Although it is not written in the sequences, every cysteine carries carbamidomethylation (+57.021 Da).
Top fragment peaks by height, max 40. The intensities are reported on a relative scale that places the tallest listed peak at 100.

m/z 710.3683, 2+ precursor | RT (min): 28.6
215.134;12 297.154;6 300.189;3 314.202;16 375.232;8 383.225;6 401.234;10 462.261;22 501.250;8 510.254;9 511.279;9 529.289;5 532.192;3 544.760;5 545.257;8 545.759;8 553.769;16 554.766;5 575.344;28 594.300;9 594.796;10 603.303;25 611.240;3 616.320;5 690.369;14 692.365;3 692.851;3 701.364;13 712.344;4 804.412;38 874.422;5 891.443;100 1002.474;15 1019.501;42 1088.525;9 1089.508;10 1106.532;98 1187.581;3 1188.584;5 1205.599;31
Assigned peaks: y3 +SLR at 375.232; y4 +S at 462.261; y5 +L at 575.344; y6 +D at 690.369; y7 +N at 804.412; y8 +S at 891.443; y9 +Q at 1019.501; y9++ at 510.254; y10 +S at 1106.532; y10++ at 553.769; y11 +V at 1205.599; y11++ at 603.303; b2 +TL at 215.134; b3 +V at 314.202; b4 +S at 401.234; b5 +Q at 529.289; b6 +S at 616.320; y8-NH3 at 874.422; y9-NH3 at 1002.474; y9-H2O++ at 501.250; y10-H2O at 1088.525; y10-NH3 at 1089.508; y10-H2O++ at 544.760; y10-NH3++ at 545.257; y11-H2O at 1187.581; y11-H2O++ at 594.300; b4-H2O at 383.225; b5-H2O at 511.279; precursor-H2O++ at 701.364; internal LVS at 300.189; y10-NH3++ isotope at 545.759; y11-H2O++ isotope at 594.796
Plausible peptides:
  TLVSQSNDLSSLR: almost certain
Calculated monoisotopic mass: 1418.7365 Da
Error: -10.2 ppm
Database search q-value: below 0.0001
Observed mass: 1418.722 Da

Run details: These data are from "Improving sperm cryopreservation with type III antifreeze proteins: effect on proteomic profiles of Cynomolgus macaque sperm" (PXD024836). The sample: organism: Macaca fascicularis; material: sperm. Protease: trypsin. Which instrument? timsTOF Pro.